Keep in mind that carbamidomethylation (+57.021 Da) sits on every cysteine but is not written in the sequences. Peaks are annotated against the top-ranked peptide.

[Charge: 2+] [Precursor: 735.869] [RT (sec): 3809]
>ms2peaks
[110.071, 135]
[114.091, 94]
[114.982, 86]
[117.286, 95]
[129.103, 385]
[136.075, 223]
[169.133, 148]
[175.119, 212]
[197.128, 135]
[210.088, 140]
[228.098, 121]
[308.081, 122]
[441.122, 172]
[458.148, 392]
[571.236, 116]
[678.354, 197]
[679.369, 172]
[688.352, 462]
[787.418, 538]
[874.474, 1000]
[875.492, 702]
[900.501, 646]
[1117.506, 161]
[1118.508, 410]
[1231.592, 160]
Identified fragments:
mz,ion
175.119,y1
688.352,y5
787.418,y6
900.501,y7
228.098,b2
458.148,b4
571.236,b5
210.088,b2-18
441.122,b4-17
Sequence: [+42.0106]-ANDDIIVNWVNR [0.85] or none of these [0.15]
Modifications: acetylation on the N-terminus; Chemical formula: C64H99N19O21; Theoretical neutral mass: 1469.7263 Da; Protein match: Plastin-3 (PLS3, P13797); Protein positions: 519-530

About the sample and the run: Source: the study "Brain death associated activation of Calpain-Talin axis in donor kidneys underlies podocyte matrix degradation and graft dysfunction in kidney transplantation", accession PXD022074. The material is from Homo sapiens. Sample conditions: run type: fraction series; material: kidney cortex biopsy, pooled; fraction: gel slice 11. The peptides come from proteins digested with trypsin. Recorded on Q Exactive HF.